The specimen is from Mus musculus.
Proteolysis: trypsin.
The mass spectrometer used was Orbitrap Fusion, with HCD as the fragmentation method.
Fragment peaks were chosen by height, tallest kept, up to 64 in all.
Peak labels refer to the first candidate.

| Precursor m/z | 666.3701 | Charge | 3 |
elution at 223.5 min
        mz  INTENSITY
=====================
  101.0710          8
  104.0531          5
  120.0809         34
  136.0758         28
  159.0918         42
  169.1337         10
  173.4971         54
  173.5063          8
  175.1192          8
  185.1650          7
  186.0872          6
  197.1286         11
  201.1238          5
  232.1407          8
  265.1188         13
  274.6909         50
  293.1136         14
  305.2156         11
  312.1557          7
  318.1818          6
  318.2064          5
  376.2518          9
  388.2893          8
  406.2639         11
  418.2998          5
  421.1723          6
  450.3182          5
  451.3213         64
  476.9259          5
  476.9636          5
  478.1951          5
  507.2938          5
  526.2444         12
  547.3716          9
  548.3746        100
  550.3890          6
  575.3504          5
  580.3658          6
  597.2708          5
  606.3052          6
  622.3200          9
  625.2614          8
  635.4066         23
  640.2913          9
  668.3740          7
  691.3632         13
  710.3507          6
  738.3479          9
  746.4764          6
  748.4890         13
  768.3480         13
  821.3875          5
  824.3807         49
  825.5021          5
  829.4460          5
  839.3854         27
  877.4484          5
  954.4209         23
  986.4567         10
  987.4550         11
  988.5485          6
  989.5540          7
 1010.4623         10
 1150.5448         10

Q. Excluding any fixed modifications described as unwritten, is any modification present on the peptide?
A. Yes. Present: a TMTpro tag on K15.

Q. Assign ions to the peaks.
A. 451.32 y1; 548.37 y2; 274.69 y2++; 635.41 y3; 318.21 y3++; 748.49 y4; 293.11 b2; 421.17 b3; 478.20 b4; 625.26 b5; 738.35 b6; 954.42 b8; 1150.54 b10; 821.39 b7-H2O; 265.12 a2; 597.27 a5; 710.35 a6; 169.13 int PV-CO; 186.09 int QG; 197.13 int PV; 201.12 int LS; 312.16 int DPV; 318.18 int GFI; 101.07 Imm-Q; 120.08 Imm-F; 136.08 Imm-Y; 305.22 cleaved tag

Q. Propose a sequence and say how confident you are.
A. YEQGFITDPVVLSPK(+304.21)
Assignment confidence: 99%